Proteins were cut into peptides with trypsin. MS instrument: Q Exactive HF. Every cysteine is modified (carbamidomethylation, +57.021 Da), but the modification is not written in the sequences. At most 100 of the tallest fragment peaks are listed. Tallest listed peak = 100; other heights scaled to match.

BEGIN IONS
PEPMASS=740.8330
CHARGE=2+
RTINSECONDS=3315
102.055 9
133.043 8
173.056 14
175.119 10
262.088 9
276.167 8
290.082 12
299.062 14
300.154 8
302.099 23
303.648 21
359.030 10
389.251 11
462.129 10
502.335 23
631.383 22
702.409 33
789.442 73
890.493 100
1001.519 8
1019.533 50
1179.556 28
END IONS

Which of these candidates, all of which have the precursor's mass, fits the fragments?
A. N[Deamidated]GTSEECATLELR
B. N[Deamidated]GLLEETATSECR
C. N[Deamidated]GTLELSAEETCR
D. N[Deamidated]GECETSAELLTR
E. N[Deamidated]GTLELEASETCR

Chosen: D (N[Deamidated]GECETSAELLTR). Matched b and y ions: 4 for A, 2 for B, 2 for C, 13 for D and 2 for E.

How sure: high, 98%
Ion assignments: 102.055 = imm E; 133.043 = imm C(cam); 173.056 = b2; 175.119 = y1; 262.088 = internal-EC-28; 276.167 = y2; 290.082 = internal-EC; 302.099 = b3; 389.251 = y3; 462.129 = b4; 502.335 = y4; 631.383 = y5; 702.409 = y6; 789.442 = y7; 890.493 = y8; 1001.519 = y9-18; 1019.533 = y9; 1179.556 = y10